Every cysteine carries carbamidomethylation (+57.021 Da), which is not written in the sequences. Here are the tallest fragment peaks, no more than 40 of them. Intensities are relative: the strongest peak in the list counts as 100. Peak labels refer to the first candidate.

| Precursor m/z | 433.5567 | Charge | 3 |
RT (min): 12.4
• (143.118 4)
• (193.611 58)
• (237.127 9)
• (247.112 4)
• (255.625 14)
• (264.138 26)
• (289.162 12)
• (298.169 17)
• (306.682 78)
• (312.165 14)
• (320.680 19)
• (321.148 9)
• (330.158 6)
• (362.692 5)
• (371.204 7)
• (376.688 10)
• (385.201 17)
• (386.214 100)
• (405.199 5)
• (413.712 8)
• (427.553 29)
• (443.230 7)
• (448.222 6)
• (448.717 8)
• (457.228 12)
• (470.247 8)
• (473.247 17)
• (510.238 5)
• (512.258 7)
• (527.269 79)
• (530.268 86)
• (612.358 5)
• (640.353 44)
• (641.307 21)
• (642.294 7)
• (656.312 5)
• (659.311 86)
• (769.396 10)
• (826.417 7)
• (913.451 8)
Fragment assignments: 289.162 (y3 +GGR); 386.214 (y4 +P); 193.611 (y4++); 473.247 (y5 +S); 237.127 (y5++); 530.268 (y6 +G); 659.311 (y7 +E); 330.158 (y7++); 470.247 (b4); 527.269 (b5 +G); 264.138 (b5++); 640.353 (b6 +I); 320.680 (b6++); 769.396 (b7 +E); 385.201 (b7++); 826.417 (b8 +G); 413.712 (b8++); 913.451 (b9 +S); 457.228 (b9++); 512.258 (y6-H2O); 510.238 (b5-NH3); 255.625 (b5-NH3++); 312.165 (b6-NH3++); 376.688 (b7-NH3++); 405.199 (b8-NH3++); 448.222 (b9-H2O++); 448.717 (b9-NH3++); 612.358 (a6); 427.553 (precursor-H2O+++)
Best hit: ARNQGIEGSPGGR 99%
Formula: C51H87N21O19
Calculated monoisotopic mass: 1297.6487 Da
Precursor error: -0.3 ppm
Precursor neutral mass: 1297.648 Da
Stretches of unproven order: A1-Q4, G11-R13

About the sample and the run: Conditions of this sample: run type: standard. Fragmentation was done with HCD. Sample: chemically synthesised peptides.